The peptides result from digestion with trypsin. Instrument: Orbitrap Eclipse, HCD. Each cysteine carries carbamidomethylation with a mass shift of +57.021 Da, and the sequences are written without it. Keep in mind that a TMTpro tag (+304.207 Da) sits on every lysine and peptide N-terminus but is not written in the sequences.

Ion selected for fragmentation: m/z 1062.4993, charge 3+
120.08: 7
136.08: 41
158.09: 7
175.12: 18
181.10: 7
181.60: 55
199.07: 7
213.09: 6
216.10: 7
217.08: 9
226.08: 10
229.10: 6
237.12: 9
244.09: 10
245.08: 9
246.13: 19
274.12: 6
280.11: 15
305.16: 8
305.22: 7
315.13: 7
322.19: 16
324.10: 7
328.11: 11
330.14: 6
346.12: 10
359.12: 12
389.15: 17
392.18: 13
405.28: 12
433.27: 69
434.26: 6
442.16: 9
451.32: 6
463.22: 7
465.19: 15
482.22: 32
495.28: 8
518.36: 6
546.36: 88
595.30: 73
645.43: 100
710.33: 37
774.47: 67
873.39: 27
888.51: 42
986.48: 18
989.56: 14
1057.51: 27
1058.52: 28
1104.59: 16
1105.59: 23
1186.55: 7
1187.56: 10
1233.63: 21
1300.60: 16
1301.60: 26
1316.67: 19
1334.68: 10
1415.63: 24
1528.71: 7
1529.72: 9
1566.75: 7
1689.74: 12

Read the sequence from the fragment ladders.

The precursor's neutral mass is 3184.476 Da, given m/z 1062.4993 and charge 3+.

y ladder, read from the C-terminal end, beginning with water plus a proton (19.018):
y1 175.12: +156.10 = R
y2 322.19: +147.07 = F
y3 482.22: +160.03 = C(+57.02)
y4 595.30: +113.08 = L/I
y5 710.33: +115.03 = D
y6 873.39: +163.06 = Y
y7 986.48: +113.09 = L/I
y8 1057.51: +71.03 = A
y9 1186.55: +129.04 = E
y10 1300.60: +114.05 = N
y11 1415.63: +115.03 = D
y12 1528.71: +113.08 = L/I
End of the y ladder to MH+: 1656.77 = residues not identified by this step

Beginning at a proton (1.007), read the b ions from the N-terminus:
b1 433.27: +432.26 = Q with the terminal +304.21
b2 546.36: +113.09 = L/I
b3 645.43: +99.07 = V
b4 774.47: +129.04 = E
b5 888.51: +114.04 = N
b6 989.56: +101.05 = T
b7 1104.59: +115.03 = D
b8 1233.63: +129.04 = E
b9 1334.68: +101.05 = T

b 1334.68 plus y 1528.71 differs from the neutral mass plus two protons by 323.10 = a gap, perhaps C(+57.02) + Y

These steps get as far as QLVENTDET{323.10}LDNEALYDLCFR, leaving the gaps open. Any L could be I.

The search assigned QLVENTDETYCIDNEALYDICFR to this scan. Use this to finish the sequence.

323.10 Da is YC[+57.0215], whose residues add up to 323.094.
The peptide's calculated mass is 3184.465 Da.

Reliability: very high
Peak annotations:
F immonium: 120.08
Y immonium: 136.08
y1-NH3: 158.09
y1: 175.12
int(TD-H2O): 199.07
int(NT): 216.10
int(TD): 217.08
int(EN-H2O): 226.08
int(EN): 244.09
int(DE): 245.08
int(CI-CO): 246.13
int(CI): 274.12
y2-NH3: 305.16
cleaved tag: 305.22
int(NEA): 315.13
y2: 322.19
int(YC): 324.10
int(TDE-H2O): 328.11
int(TDE): 346.12
int(DNE): 359.12
int(CID): 389.15
int(LYD): 392.18
a1: 405.28
b1: 433.27
int(ALYD): 463.22
y3-NH3: 465.19
y3: 482.22
a2: 518.36
b2: 546.36
y4: 595.30
b3: 645.43
y5: 710.33
b4: 774.47
y6: 873.39
b5: 888.51
y7: 986.48
b6: 989.56
y8: 1057.51
y8 isotope: 1058.52
b7: 1104.59
y9: 1186.55
b8: 1233.63
y10: 1300.60
b9-H2O: 1316.67
b9: 1334.68
y11: 1415.63
y12: 1528.71
y12 isotope: 1529.72